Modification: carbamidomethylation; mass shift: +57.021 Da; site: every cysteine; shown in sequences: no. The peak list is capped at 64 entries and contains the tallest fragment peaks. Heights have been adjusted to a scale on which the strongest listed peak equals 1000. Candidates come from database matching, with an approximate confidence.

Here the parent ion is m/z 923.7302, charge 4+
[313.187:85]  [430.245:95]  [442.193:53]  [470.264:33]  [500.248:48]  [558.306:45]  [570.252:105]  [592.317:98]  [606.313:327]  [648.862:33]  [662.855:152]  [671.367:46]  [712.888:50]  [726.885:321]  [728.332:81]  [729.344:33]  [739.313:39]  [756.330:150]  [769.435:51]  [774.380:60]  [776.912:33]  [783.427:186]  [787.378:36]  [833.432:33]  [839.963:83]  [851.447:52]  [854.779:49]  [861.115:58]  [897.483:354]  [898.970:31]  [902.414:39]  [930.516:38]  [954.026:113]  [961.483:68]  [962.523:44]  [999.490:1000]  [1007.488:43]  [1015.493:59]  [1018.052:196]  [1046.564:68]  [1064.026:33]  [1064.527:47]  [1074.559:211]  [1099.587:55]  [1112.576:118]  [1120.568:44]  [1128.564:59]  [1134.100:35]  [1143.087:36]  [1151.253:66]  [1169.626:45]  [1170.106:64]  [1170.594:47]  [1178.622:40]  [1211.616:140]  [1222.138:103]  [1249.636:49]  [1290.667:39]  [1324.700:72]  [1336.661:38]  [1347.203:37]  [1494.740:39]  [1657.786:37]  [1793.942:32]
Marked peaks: 430.245 = y3 +WPK; 558.306 = y4 +Q; 774.380 = y6 +SE; 999.490 = y8 +PQ; 500.248 = y8++; 1112.576 = y9 +I; 1249.636 = y10 +H; 1336.661 = y11 +S; 1494.740 = y13 +SA; 1657.786 = y14 +Y; 1007.488 = y17++ +DIQ; 1064.026 = y18++ +I; 1120.568 = y19++ +L; 313.187 = b3 +LQA; 961.483 = b8; 1074.559 = b9 +I; 1211.616 = b10 +H; 606.313 = b10++; 1324.700 = b11 +L; 662.855 = b11++; 726.885 = b12++ +Q; 783.427 = b13++ +L; 839.963 = b14++ +I; 1793.942 = b15 +D; 897.483 = b15++; 954.026 = b16++ +I; 1018.052 = b17++ +Q; 1099.587 = b18++ +Y; 1178.622 = b20++ +SA; 1222.138 = b21++ +S; 1290.667 = b22++ +H; 1347.203 = b23++ +I; 1134.100 = b19-H2O++; 1169.626 = b20-H2O++; 1170.106 = b20-NH3++; 1046.564 = a9; 442.193 = int PQSE; 470.264 = int QLID; 570.252 = int PQSEQ; 756.330 = int PQSEQW; 1064.527 = y18++ M+1
Candidates:
  LQAVDDRYIHLQLIDIQYSASHIPQSEQWPK	99%
Modifications: none; Chemical formula: C167H255N45O50; Calculated mass: 3690.8794 Da; Precursor mass error: +3.3 ppm; Backbone bonds with an ion: 19 of 30; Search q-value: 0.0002; Stretches of unproven order: L1-A3, V4-Y8, S19-A20, P24-Q25, S26-E27, W29-K31

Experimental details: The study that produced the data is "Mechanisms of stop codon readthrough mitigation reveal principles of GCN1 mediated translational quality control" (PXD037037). Species listed for the study: Caenorhabditis elegans and Homo sapiens. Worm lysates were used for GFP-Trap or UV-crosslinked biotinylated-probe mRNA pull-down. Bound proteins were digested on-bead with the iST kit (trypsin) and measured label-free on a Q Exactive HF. The peptides result from digestion with trypsin. Note that the data were acquired on Q Exactive HF with HCD fragmentation.